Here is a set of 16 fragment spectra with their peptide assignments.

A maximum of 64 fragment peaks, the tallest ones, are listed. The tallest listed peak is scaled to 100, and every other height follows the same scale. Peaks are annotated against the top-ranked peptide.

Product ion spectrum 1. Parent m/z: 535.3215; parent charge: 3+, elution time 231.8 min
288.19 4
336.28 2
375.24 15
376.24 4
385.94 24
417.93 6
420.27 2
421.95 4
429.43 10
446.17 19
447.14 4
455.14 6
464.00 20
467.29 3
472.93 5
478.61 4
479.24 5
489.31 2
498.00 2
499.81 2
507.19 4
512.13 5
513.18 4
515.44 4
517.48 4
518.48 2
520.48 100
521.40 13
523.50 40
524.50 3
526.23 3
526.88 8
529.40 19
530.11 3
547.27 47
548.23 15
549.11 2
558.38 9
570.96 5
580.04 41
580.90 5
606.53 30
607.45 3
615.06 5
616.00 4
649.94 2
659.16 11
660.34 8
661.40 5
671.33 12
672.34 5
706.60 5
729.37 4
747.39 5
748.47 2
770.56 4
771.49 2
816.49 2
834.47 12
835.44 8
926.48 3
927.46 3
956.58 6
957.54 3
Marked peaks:
* 288.19 = y2
* 375.24 = y3
* 376.24 = y3 isotope
* 385.94 = b5²⁺
* 429.43 = b6²⁺
* 446.17 = y4
* 447.14 = y4 isotope
* 464.00 = b7-H2O²⁺
* 467.29 = y9²⁺
* 520.48 = b8-H2O²⁺
* 523.50 = y10²⁺
* 547.27 = y5
* 548.23 = y5 isotope
* 558.38 = b3
* 580.04 = b9²⁺
* 606.53 = b10-H2O²⁺
* 659.16 = b11²⁺
* 671.33 = b4
* 672.34 = b4 isotope
* 747.39 = y7
* 748.47 = y7 isotope
* 770.56 = b5
* 771.49 = b5 isotope
* 834.47 = y8
* 835.44 = y8 isotope
* 926.48 = b7-H2O
Sequence: [TMT6plex]-ISQIVSSITASLR, probability 0.99
Molecular formula: C67[13C]4H127N18[15N]O22
Error: -5.0 ppm
Cleavages seen: 8 of 12
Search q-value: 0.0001

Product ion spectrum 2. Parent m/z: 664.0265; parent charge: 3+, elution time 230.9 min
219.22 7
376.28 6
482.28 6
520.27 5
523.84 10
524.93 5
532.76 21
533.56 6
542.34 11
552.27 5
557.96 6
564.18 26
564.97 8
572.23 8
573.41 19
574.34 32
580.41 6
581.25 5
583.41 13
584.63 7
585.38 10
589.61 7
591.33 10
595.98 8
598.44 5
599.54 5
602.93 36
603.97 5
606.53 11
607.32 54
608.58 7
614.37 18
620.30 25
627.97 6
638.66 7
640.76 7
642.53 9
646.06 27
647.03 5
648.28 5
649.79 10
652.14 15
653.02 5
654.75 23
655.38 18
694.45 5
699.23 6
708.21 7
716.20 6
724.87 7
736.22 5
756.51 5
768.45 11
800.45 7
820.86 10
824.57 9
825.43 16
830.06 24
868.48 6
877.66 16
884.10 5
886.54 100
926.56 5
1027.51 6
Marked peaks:
* 219.22 = y2
* 482.28 = b9²⁺
* 523.84 = b10-H2O²⁺
* 532.76 = b10²⁺
* 542.34 = y5
* 574.34 = b11-H2O²⁺
* 583.41 = b11²⁺
* 599.54 = b5
* 602.93 = b12-H2O²⁺
* 724.87 = b14²⁺
* 768.45 = y7
* 800.45 = b8
* 820.86 = b16-H2O²⁺
* 825.43 = y8
* 830.06 = b16²⁺
* 877.66 = b17-H2O²⁺
* 886.54 = b17²⁺
* 926.56 = y9
* 1027.51 = y10
Sequence: [TMT6plex]-ALGGASGGYTTGPEPLISL, probability 0.90
Molecular formula: C86[13C]4H145N20[15N]O29
Error: -2.3 ppm
Cleavages seen: 9 of 18
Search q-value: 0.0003

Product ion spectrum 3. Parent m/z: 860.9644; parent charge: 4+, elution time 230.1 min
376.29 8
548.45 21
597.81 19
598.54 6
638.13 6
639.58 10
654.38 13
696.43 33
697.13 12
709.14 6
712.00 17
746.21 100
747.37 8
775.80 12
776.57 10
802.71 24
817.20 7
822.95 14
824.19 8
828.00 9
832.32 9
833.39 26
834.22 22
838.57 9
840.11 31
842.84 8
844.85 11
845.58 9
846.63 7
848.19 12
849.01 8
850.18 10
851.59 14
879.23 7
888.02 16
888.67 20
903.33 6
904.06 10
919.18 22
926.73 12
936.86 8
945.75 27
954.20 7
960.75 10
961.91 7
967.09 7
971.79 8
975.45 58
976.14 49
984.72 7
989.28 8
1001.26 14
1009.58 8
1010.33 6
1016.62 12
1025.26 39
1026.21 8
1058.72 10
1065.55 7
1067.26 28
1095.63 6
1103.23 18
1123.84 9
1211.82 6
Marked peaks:
* 376.29 = y1
* 548.45 = b7²⁺
* 597.81 = b8²⁺
* 639.58 = y9²⁺
* 654.38 = b9²⁺
* 696.43 = y10²⁺
* 712.00 = b10²⁺ or y17³⁺
* 746.21 = y11²⁺
* 775.80 = b11²⁺
* 802.71 = y12²⁺
* 833.39 = b5 or b12²⁺
* 879.23 = y14-H2O²⁺
* 888.02 = y14²⁺
* 919.18 = b14²⁺
* 945.75 = y15²⁺
* 975.45 = b15²⁺
* 1009.58 = y16²⁺
* 1025.26 = b16²⁺
* 1067.26 = y17²⁺
* 1095.63 = b7
* 1123.84 = y18²⁺
Sequence: [TMT6plex]-GHFYVFDVLDQDGNIVNPLEIQAHLK[TMT6plex] isolated at M+1, probability 0.99
Molecular formula: C153[13C]8H245N37[15N]2O44
Cleavages seen: 11 of 25
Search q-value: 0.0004

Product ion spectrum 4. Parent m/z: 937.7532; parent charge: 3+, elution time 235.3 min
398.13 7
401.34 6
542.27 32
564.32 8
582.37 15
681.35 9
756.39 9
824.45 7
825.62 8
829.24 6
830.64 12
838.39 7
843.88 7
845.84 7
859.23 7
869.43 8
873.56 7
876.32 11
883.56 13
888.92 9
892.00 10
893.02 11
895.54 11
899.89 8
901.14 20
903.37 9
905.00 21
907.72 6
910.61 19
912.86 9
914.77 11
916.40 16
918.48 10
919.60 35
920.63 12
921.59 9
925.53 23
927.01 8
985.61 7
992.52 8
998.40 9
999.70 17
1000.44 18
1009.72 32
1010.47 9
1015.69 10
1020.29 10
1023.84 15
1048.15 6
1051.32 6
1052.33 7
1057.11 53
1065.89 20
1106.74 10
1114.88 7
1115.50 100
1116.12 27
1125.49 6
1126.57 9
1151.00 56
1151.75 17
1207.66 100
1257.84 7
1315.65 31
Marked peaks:
* 398.13 = y3
* 542.27 = b3
* 564.32 = y5-H2O
* 582.37 = y5
* 681.35 = y6
* 843.88 = b13²⁺
* 895.54 = y8
* 918.48 = b7-H2O
* 919.60 = b7-NH3
* 920.63 = b7-NH3 isotope
* 992.52 = y9-H2O
* 1000.44 = b16-H2O²⁺
* 1009.72 = b16²⁺
* 1010.47 = y9
* 1057.11 = b17-H2O²⁺
* 1065.89 = b17²⁺ or b8
* 1106.74 = b18-H2O²⁺
* 1115.50 = b18²⁺
* 1125.49 = y10
* 1151.00 = b19²⁺
* 1207.66 = b20²⁺
* 1315.65 = b22²⁺
Sequence: [TMT6plex]-SPQPPAEEDEDDFDDTLVAIDTY, probability 0.90
Molecular formula: C119[13C]4H180N25[15N]O49
Error: -4.2 ppm
Cleavages seen: 10 of 22
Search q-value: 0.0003

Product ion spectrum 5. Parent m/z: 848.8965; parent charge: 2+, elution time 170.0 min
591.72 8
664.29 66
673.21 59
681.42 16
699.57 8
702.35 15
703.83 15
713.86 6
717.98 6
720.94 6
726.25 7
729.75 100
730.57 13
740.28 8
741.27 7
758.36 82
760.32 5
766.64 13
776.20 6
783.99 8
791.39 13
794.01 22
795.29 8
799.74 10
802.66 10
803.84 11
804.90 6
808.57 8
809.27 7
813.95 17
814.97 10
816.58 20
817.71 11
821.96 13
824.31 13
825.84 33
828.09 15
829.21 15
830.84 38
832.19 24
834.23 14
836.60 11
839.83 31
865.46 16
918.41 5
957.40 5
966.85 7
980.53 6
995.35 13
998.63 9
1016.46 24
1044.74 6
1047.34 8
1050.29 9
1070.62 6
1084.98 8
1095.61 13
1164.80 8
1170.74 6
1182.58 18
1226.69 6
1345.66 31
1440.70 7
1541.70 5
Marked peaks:
* 702.35 = b5
* 832.19 = y7
* 839.83 = prec-H2O²⁺
* 865.46 = b6
* 980.53 = b7
* 995.35 = y8
* 1095.61 = b8
* 1182.58 = b9
* 1345.66 = b10
* 1440.70 = b11-H2O
Sequence: [TMT6plex]-QASSVYDDSYLGY, probability 0.90
Molecular formula: C73[13C]4H110N15[15N]O27
Error: -2.7 ppm
Cleavages seen: 6 of 12
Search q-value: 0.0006

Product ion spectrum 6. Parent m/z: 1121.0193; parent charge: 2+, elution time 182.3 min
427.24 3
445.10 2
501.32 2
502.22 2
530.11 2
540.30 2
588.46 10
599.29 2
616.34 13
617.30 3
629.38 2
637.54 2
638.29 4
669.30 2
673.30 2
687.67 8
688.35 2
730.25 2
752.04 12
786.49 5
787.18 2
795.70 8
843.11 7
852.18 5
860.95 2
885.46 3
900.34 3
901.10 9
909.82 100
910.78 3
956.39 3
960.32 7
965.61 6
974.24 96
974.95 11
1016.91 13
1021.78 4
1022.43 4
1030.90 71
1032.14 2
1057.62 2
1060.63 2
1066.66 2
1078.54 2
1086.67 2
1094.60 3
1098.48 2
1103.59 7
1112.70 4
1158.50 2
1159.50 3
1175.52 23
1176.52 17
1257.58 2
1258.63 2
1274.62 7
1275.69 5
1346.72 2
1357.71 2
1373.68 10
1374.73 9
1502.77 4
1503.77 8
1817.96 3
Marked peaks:
* 501.32 = b2
* 588.46 = a3 or b8²⁺
* 599.29 = b3-NH3
* 616.34 = b3
* 617.30 = b3 isotope
* 752.04 = b11²⁺
* 909.82 = b14²⁺
* 956.39 = b6-NH3
* 974.24 = b15²⁺
* 1030.90 = b16²⁺
* 1060.63 = b7
* 1066.66 = y9
* 1158.50 = b8-NH3
* 1175.52 = b8
* 1176.52 = b8 isotope
* 1257.58 = b9-NH3
* 1274.62 = b9
* 1275.69 = b9 isotope
* 1373.68 = b10
* 1374.73 = b10 isotope
* 1502.77 = b11
* 1817.96 = b14
Sequence: [TMT6plex]-RDDNNESDVVESLDEIY, probability 0.99
Molecular formula: C90[13C]4H146N23[15N]O39
Error: -1.9 ppm
Cleavages seen: 10 of 16
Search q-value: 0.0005

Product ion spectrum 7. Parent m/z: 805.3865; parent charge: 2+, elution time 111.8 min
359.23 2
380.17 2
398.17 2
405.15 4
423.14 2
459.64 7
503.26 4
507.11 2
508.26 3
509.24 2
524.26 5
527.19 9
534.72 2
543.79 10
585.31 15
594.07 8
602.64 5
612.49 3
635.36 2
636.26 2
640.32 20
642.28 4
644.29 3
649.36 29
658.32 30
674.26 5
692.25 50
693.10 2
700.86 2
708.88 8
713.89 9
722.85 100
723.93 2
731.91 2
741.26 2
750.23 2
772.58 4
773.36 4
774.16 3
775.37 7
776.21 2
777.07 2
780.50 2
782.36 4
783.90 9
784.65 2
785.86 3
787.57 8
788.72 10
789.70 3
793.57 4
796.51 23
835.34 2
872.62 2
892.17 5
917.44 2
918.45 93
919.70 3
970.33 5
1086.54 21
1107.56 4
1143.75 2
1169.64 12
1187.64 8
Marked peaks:
* 405.15 = y3-H2O
* 423.14 = y3
* 503.26 = b3
* 524.26 = y4
* 543.79 = b8²⁺
* 585.31 = b9-H2O²⁺
* 612.49 = a4
* 640.32 = b4
* 649.36 = b10-H2O²⁺
* 658.32 = b10²⁺
* 674.26 = y6-H2O
* 692.25 = y6
* 693.10 = y6 isotope
* 713.89 = b11-H2O²⁺
* 722.85 = b11²⁺
* 775.37 = a5
* 796.51 = prec-H2O²⁺
* 918.45 = b6
* 970.33 = y8
* 1086.54 = b8
* 1107.56 = y9
* 1169.64 = b9-H2O
* 1187.64 = b9
Sequence: [TMT6plex]-TTAHYDPATQEF, probability 0.99
Molecular formula: C69[13C]4H105N16[15N]O24
Error: -2.4 ppm
Cleavages seen: 7 of 11
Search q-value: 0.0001

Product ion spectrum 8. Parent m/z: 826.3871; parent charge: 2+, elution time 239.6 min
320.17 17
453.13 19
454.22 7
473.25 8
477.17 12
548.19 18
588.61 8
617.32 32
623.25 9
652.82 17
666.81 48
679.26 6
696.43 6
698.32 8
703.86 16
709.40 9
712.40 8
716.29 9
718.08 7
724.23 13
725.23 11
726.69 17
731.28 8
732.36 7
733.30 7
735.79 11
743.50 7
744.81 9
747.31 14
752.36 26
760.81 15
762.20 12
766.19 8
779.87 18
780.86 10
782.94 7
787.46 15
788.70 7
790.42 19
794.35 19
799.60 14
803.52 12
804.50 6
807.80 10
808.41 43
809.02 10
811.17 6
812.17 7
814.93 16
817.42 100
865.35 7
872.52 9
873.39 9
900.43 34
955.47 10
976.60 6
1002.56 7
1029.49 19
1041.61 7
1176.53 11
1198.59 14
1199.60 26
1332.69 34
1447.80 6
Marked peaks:
* 320.17 = y2
* 623.25 = y5
* 698.32 = b4-H2O
* 716.29 = b4
* 752.36 = y6
* 787.46 = b5
* 817.42 = prec-H2O²⁺
* 865.35 = y7
* 872.52 = a6
* 900.43 = b6
* 1029.49 = b7
* 1176.53 = b8 or y10-H2O
* 1332.69 = b10
* 1447.80 = b11
Sequence: [TMT6plex]-DLEEALEM[Oxidation]GVDW, probability 0.99
Molecular formula: C69[13C]4H111N14[15N]O26S
Error: -3.2 ppm
Cleavages seen: 6 of 11
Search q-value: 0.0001

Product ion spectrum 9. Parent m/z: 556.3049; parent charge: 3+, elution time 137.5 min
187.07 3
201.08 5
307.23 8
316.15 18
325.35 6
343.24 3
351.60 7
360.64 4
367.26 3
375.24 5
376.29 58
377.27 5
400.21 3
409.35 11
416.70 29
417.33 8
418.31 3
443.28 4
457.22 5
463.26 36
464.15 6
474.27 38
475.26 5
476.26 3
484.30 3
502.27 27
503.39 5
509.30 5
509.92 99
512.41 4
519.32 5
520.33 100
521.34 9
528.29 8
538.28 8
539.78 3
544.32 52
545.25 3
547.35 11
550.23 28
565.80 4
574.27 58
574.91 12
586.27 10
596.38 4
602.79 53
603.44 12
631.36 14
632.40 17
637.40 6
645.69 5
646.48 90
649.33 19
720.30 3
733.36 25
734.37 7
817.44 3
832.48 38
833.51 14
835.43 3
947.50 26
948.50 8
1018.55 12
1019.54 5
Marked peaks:
* 325.35 = y4²⁺
* 343.24 = b1
* 376.29 = y1
* 377.27 = y1 isotope
* 400.21 = b2
* 409.35 = y6-H2O²⁺
* 416.70 = b6²⁺
* 457.22 = b3
* 463.26 = y2
* 464.15 = y2 isotope
* 474.27 = b7²⁺
* 502.27 = y3-H2O
* 509.92 = b8²⁺
* 520.33 = y3
* 521.34 = y3 isotope
* 550.23 = prec-H2O³⁺
* 574.27 = b9²⁺
* 586.27 = b4
* 602.79 = b10²⁺
* 631.36 = y4-H2O
* 632.40 = y4-NH3
* 637.40 = b11-H2O²⁺
* 646.48 = b11²⁺
* 649.33 = y4
* 733.36 = b5
* 734.37 = b5 isotope
* 817.44 = y6-H2O
* 832.48 = b6
* 833.51 = b6 isotope
* 835.43 = y6
* 947.50 = b7
* 948.50 = b7 isotope
* 1018.55 = b8
* 1019.54 = b8 isotope
Sequence: [TMT6plex]-IGGEFVDAEGSK[TMT6plex], probability 0.99
Molecular formula: C68[13C]8H121N15[15N]2O24
Error: -3.0 ppm
Cleavages seen: 11 of 11
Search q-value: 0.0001

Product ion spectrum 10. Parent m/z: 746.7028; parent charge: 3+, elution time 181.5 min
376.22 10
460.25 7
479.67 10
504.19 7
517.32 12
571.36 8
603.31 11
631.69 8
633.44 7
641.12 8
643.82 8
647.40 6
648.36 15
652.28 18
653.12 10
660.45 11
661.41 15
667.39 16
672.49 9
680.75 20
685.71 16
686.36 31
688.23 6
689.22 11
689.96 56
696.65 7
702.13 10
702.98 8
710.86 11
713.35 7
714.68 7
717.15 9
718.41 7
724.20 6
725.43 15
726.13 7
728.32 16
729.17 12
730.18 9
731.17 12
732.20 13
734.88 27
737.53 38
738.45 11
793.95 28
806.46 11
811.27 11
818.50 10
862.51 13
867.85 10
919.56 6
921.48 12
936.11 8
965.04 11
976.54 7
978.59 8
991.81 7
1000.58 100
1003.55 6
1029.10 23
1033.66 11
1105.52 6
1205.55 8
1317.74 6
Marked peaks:
* 376.22 = y6²⁺
* 517.32 = b9²⁺
* 603.31 = y10²⁺
* 631.69 = y11²⁺
* 648.36 = b4
* 652.28 = y5
* 660.45 = y12²⁺
* 680.75 = b12²⁺
* 710.86 = y13²⁺
* 737.53 = y14-H2O²⁺
* 793.95 = b14²⁺
* 818.50 = b6
* 862.51 = b15²⁺
* 919.56 = b7
* 936.11 = b16²⁺
* 976.54 = b8
* 1000.58 = b17²⁺
* 1029.10 = b18²⁺
* 1033.66 = b9
* 1205.55 = y10
Sequence: [TMT6plex]-FVTAVATGGPDNQVHFEGY, probability 0.99
Molecular formula: C99[13C]4H149N24[15N]O31
Error: -4.0 ppm
Cleavages seen: 12 of 18
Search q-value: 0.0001

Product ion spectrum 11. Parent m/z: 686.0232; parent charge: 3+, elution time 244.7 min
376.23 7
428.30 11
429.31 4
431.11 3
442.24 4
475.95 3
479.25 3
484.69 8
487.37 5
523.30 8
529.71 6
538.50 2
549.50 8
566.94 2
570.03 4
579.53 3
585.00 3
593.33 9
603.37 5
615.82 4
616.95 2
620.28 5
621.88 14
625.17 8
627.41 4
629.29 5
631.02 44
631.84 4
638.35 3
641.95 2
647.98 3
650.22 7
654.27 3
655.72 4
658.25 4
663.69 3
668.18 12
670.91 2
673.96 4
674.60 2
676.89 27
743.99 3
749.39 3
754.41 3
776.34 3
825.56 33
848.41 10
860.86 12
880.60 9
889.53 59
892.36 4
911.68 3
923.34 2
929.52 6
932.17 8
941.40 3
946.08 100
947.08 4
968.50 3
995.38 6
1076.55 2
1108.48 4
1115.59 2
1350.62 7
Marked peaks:
* 428.30 = b2
* 429.31 = b2 isotope
* 484.69 = b7²⁺
* 638.35 = b4
* 743.99 = b11²⁺
* 825.56 = b12²⁺
* 860.86 = b13²⁺
* 880.60 = b14-H2O²⁺
* 889.53 = b14²⁺
* 941.40 = y8
* 946.08 = b15²⁺
* 968.50 = b7
* 1115.59 = b8
Sequence: [TMT6plex]-VVPLDQSFQENYAGIF, probability 0.90
Molecular formula: C93[13C]4H143N20[15N]O28
Error: -1.9 ppm
Cleavages seen: 9 of 15
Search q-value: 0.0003

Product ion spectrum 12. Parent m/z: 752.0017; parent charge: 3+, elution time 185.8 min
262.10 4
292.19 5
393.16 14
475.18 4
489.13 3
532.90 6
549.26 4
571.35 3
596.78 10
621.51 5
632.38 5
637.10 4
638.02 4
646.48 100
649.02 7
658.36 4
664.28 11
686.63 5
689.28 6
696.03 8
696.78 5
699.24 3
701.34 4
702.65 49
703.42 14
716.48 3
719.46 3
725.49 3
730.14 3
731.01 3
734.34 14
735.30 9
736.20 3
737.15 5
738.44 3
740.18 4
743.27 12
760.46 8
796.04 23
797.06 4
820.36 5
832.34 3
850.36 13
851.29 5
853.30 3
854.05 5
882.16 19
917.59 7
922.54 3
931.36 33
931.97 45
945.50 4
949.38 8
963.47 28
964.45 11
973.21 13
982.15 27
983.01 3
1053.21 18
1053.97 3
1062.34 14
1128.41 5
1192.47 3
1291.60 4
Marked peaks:
* 292.19 = y2
* 393.16 = y3
* 549.26 = y5
* 571.35 = b3-H2O
* 596.78 = b8²⁺
* 646.48 = b9²⁺
* 664.28 = y6
* 702.65 = b10²⁺
* 735.30 = y7
* 736.20 = y7 isotope
* 760.46 = b11²⁺
* 796.04 = b12²⁺
* 820.36 = b5
* 832.34 = y8-H2O
* 850.36 = y8
* 851.29 = y8 isotope
* 882.16 = b14²⁺
* 931.36 = b15²⁺ or b6-H2O
* 949.38 = b6
* 963.47 = y9
* 964.45 = y9 isotope
* 973.21 = b16-H2O²⁺
* 982.15 = b16²⁺
* 1053.21 = b17-H2O²⁺
* 1062.34 = b17²⁺ or y10
* 1192.47 = b8
* 1291.60 = b9
Sequence: [TMT6plex]-QC[Carbamidomethyl]AC[Carbamidomethyl]AEDQVLDADGVTC[Carbamidomethyl]L, probability 0.99
Molecular formula: C87[13C]4H149N24[15N]O35S3
Error: -3.6 ppm
Cleavages seen: 11 of 17
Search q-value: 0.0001

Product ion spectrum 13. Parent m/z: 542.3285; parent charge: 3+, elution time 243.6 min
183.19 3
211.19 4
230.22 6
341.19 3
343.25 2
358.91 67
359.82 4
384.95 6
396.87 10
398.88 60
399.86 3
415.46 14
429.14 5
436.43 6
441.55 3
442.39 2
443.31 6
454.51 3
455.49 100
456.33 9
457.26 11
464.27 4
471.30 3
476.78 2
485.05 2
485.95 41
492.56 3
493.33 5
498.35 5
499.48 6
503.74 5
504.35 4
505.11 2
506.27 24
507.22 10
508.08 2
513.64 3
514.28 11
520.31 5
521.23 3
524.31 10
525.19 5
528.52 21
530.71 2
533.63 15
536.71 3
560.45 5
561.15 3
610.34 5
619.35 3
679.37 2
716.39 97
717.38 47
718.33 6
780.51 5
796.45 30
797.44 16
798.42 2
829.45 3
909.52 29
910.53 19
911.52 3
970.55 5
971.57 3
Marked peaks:
* 343.25 = b1
* 358.91 = y6²⁺
* 398.88 = b5²⁺
* 415.46 = y7²⁺
* 455.49 = b6²⁺
* 506.27 = y4
* 507.22 = y4 isotope
* 560.45 = b8²⁺
* 610.34 = b4
* 619.35 = y5
* 716.39 = y6
* 717.38 = y6 isotope
* 796.45 = b5
* 797.44 = b5 isotope
* 829.45 = y7
* 909.52 = b6
* 910.53 = b6 isotope
Sequence: [TMT6plex]-LLPGWLPLPSFR, probability 0.99
Molecular formula: C78[13C]4H126N17[15N]O16
Error: -4.1 ppm
Cleavages seen: 6 of 11
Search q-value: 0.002

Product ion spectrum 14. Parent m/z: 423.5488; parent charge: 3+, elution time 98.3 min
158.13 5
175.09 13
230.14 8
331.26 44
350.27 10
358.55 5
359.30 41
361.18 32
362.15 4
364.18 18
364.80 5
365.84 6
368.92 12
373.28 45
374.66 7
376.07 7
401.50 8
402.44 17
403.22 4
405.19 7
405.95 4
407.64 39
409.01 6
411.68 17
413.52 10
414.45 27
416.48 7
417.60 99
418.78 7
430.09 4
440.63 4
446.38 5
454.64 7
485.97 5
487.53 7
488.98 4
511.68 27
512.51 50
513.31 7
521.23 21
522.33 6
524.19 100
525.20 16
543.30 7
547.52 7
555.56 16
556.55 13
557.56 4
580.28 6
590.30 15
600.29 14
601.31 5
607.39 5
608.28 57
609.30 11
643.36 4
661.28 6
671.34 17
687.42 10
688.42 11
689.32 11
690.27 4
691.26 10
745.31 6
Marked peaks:
* 175.09 = y1
* 331.26 = y4²⁺
* 361.18 = y2
* 362.15 = y2 isotope
* 364.18 = b5-H2O²⁺
* 373.28 = b5²⁺
* 374.66 = y5²⁺
* 417.60 = prec-H2O³⁺
* 521.23 = b3
* 522.33 = b3 isotope
* 524.19 = y3
* 525.20 = y3 isotope
* 590.30 = b4-H2O
* 608.28 = b4
* 609.30 = b4 isotope
* 661.28 = y4
* 745.31 = b5
Sequence: [TMT6plex]-FSGSHYWR, probability 0.99
Molecular formula: C57[13C]4H82N15[15N]O14
Error: -4.3 ppm
Cleavages seen: 5 of 7
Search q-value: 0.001

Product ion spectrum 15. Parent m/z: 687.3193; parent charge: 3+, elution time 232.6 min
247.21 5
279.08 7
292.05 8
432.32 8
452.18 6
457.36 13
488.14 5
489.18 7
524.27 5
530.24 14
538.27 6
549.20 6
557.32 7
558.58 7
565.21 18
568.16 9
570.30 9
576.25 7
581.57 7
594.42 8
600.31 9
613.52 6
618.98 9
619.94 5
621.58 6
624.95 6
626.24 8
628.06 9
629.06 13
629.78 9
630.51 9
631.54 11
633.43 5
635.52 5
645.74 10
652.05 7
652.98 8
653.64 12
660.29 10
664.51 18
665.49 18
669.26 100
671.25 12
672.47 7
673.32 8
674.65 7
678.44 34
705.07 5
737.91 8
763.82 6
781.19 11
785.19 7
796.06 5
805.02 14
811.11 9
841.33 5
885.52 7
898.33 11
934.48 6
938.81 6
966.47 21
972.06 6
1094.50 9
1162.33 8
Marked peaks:
* 292.05 = y2
* 452.18 = y3
* 489.18 = b2
* 565.21 = y4
* 805.02 = b12²⁺
* 841.33 = y6
* 898.33 = y7
* 966.47 = b6
* 1094.50 = y9
Sequence: [TMT6plex]-VC[Carbamidomethyl]YEGQPVGEFIC[Carbamidomethyl]C[Carbamidomethyl]L, probability 0.90
Molecular formula: C87[13C]4H139N20[15N]O27S3
Error: -2.7 ppm
Cleavages seen: 7 of 14
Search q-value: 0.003

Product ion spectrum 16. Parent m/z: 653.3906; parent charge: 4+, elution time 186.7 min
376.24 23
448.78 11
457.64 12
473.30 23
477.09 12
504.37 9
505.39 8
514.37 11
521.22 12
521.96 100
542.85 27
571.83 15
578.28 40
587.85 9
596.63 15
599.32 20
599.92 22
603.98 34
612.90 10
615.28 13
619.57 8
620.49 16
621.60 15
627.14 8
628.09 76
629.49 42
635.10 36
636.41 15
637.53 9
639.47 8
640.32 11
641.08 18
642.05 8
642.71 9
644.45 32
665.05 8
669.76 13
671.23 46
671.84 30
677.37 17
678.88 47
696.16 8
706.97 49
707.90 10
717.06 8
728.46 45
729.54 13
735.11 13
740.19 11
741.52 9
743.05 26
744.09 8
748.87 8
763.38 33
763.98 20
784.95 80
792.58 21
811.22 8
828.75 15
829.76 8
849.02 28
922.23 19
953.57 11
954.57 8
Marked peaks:
* 376.24 = y1
* 473.30 = y2
* 514.37 = b2 or b7²⁺
* 521.96 = y5²⁺
* 571.83 = b8²⁺
* 599.32 = a3 or y12³⁺
* 628.09 = y7²⁺
* 629.49 = b9²⁺
* 677.37 = y8²⁺
* 678.88 = b10²⁺
* 728.46 = b11²⁺
* 735.11 = y9²⁺
* 748.87 = y16³⁺
* 784.95 = b12²⁺
* 792.58 = y10²⁺
* 849.02 = y11²⁺
Sequence: [TMT6plex]-HFLSTVIDDVVLPK[TMT6plex]DPK[TMT6plex], probability 0.99
Molecular formula: C113[13C]12H203N24[15N]3O32
Error: -2.6 ppm
Cleavages seen: 10 of 16
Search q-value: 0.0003

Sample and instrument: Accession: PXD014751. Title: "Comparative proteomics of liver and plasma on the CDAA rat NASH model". Organism: Rattus norvegicus. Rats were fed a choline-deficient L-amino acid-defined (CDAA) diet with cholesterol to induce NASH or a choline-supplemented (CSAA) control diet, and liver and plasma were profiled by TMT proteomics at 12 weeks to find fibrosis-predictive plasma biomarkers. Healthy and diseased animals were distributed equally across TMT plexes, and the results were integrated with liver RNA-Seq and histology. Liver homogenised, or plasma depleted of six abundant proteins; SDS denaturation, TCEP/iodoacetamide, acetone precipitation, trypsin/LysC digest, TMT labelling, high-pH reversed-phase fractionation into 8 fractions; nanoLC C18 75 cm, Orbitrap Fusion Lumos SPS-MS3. Digestion of the proteins employed trypsin. MS instrument: Orbitrap Fusion Lumos | fragmentation: CID. Fragments were measured at unit resolution, so match them within 0.5 m/z.